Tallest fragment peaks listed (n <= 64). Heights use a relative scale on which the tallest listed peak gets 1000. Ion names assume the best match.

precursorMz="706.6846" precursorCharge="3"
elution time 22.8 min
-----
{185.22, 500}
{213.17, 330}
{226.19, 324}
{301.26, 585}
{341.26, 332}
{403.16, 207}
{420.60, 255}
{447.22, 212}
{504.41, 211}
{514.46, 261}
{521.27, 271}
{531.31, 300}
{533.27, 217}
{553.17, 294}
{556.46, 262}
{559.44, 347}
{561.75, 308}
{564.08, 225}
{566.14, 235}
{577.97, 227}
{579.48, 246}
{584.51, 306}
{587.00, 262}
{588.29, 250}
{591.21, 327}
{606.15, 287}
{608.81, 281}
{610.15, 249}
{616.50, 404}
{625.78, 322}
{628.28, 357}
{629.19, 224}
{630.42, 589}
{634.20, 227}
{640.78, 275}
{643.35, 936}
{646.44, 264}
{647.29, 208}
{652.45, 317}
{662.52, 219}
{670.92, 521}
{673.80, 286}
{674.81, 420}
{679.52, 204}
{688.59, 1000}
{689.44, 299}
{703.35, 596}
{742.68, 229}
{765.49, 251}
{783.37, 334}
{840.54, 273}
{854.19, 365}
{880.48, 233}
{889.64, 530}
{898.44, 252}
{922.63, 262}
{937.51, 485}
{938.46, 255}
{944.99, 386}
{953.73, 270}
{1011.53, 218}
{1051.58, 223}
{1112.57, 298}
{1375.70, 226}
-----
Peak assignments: 688.59 = y13++, 703.35 = y7, 889.64 = y17++, 185.22 = a2, 937.51 = y9, 854.19 = y16++, 559.44 = y5, 341.26 = b3, 213.17 = b2, 591.21 = b11++, 673.80 = y19+++, 840.54 = y8 or b8, 953.73 = y18++, 646.44 = y6, 938.46 = y9 isotope, 880.48 = y17-H2O++, 1375.70 = y13, 1051.58 = y10, 679.52 = y13-H2O++
Putative peptide: VIQAC(+57.02)GNPKVNPHGSGPEEK [99%]
Calculated mass: 2117.0324 Da
Bonds covered: 10 of 19

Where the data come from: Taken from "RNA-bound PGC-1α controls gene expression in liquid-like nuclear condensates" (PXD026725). The sample under study is from Mus musculus. Proteolysis was carried out with trypsin. Fragment m/z values are accurate only to about 0.5.